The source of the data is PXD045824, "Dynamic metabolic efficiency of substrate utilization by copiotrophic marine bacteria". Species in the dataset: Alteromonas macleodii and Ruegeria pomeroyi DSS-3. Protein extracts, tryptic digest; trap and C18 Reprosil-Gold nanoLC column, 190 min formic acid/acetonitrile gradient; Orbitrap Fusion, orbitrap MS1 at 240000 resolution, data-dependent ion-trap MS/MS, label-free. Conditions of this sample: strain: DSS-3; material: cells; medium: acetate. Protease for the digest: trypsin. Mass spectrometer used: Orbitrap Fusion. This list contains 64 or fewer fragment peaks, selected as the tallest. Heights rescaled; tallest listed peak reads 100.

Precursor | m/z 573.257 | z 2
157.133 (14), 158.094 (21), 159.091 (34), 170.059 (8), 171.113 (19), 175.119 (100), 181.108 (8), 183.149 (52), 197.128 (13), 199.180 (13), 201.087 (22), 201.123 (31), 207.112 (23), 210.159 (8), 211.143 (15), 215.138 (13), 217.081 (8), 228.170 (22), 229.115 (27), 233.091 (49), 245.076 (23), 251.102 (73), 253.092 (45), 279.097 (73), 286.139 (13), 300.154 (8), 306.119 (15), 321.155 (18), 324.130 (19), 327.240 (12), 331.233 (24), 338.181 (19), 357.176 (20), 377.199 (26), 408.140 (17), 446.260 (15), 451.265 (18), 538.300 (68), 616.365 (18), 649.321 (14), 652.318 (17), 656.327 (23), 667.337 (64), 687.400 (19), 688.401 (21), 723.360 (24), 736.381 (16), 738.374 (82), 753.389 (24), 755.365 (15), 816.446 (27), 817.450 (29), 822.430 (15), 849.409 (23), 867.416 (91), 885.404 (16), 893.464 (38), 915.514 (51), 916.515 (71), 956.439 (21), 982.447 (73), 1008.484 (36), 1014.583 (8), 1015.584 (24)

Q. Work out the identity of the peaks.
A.
ion	m/z
y1+	175.119
y2+	338.181
y3+	451.265
y4+	538.300
y5+	667.337
y6+	738.374
y7+	867.416
y8+	982.447
b2+	279.097
b3+	408.140
y1-NH3+	158.094
y2-NH3+	321.155
y5-H2O+	649.321
y7-H2O+	849.409
a2+	251.102
internal-EA	201.087
internal-SL	201.123
internal-ES	217.081
internal-DE	245.076

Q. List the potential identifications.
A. YDEAESLYR
Chance of being right: 0.99
Probably mixed in: KVVEAGIDALK, charge 2, m/z 571.84; its peaks: b2+ 228.170, b3+ 327.240, y3+ 331.233, y4+ 446.260, y6+ 616.365, y7+ 687.400, y8+ 816.446, y9+ 915.514, y10+ 1014.583